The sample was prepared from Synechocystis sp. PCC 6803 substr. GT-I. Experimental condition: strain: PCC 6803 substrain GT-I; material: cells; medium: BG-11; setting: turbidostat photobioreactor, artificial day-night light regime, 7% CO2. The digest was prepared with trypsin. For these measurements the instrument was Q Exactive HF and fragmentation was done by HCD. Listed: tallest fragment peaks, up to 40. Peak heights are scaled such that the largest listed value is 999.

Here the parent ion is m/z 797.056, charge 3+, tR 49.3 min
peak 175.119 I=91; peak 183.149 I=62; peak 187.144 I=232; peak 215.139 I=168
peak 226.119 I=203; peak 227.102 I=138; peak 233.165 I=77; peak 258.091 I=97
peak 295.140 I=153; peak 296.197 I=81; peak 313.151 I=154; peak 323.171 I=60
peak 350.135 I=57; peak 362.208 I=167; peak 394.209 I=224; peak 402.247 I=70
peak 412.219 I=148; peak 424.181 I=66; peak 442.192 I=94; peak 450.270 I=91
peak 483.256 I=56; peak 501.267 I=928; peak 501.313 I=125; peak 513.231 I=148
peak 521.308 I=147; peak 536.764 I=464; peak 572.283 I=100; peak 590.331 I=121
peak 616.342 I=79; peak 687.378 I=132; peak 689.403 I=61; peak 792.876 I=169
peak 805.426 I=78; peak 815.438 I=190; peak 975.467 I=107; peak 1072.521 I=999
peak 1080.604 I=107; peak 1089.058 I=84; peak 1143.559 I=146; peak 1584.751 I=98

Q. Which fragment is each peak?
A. y(1) = 175.119 | y(3) = 402.247 | y(4) = 501.313 | y(5) = 616.342 | y(6) = 687.378 | y(7) = 815.438 | y(8) = 975.467 | y(9) = 1072.521 | y(9)++ = 536.764 | y(10) = 1143.559 | y(10)++ = 572.283 | y(14) = 1584.751 | y(14)++ = 792.876 | b(2) = 215.139 | b(3) = 362.208 | b(7) = 805.426 | a(2) = 187.144 | internal PE = 227.102 | internal PC[+57.0215] = 258.091 | internal PESQ = 442.192 | internal PESQA = 513.231

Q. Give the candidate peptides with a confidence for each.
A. TIFIAC[+57.0215]VPESQAPC[+57.0215]QADVNIR [confident]

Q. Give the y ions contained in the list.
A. y1, y3, y4, y5, y6, y7, y8, y9, y10 and y14.

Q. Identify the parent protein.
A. N-acetylmuramic acid 6-phosphate etherase (murQ, P73585), residues 167 to 187.

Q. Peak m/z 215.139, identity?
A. m/z 215.139 is identified as b(2), representing the first 2 residues (TI), charge 1+.

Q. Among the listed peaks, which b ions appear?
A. b2, b3 and b7.